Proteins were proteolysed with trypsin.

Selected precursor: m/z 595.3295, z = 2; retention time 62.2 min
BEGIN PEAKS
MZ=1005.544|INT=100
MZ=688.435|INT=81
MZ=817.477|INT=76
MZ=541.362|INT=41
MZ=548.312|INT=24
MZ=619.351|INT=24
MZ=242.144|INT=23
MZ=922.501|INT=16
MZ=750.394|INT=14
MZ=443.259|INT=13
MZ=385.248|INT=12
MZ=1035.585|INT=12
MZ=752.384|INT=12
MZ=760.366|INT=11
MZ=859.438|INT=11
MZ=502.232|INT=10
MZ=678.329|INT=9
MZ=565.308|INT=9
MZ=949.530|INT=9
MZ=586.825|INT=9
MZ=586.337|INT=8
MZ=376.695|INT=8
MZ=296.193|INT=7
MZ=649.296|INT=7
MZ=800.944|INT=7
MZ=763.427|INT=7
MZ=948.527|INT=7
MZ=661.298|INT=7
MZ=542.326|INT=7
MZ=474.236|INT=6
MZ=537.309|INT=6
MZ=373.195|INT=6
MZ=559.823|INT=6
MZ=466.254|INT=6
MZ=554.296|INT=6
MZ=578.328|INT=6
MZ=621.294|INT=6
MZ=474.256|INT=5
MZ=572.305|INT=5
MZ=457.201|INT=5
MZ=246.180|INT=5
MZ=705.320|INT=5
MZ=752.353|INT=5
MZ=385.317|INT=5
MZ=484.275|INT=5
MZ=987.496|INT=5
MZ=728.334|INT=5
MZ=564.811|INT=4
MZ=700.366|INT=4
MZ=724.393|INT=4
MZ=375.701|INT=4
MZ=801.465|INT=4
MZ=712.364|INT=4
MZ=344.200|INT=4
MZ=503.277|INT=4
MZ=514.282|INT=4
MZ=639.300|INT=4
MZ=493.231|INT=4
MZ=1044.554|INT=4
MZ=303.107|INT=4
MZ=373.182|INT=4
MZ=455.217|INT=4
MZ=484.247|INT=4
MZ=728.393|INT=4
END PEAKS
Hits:
- ALGMEFPVVVK (0.99)
PTMs: none | Monoisotopic mass: 1188.6577 Da | Share of listed intensity explained: 50% | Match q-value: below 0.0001 | Precursor neutral mass: 1188.644 Da | Order not fixed by the main ion series: P7-V9, V10-K11
Fragment matches: 1005.544 = y9; 688.435 = y6; 817.477 = y7; 541.362 = y5; 502.232 = b5; 586.825 = precursor-NH3^2+; 586.337 = precursor-H2O^2+; 649.296 = b6; 948.527 = y8; 474.236 = a5; 373.195 = b4; 559.823 = y10^2+; 466.254 = y8-NH3^2+; 246.180 = y2; 728.334 = b7-H2O; 503.277 = y9^2+
Probable co-eluting peptide: ITGHTELIGLMAYPIR, 3+, precursor 595.66. Ions: 619.351 = y5; 750.394 = y6; 922.501 = b9; 1035.585 = b10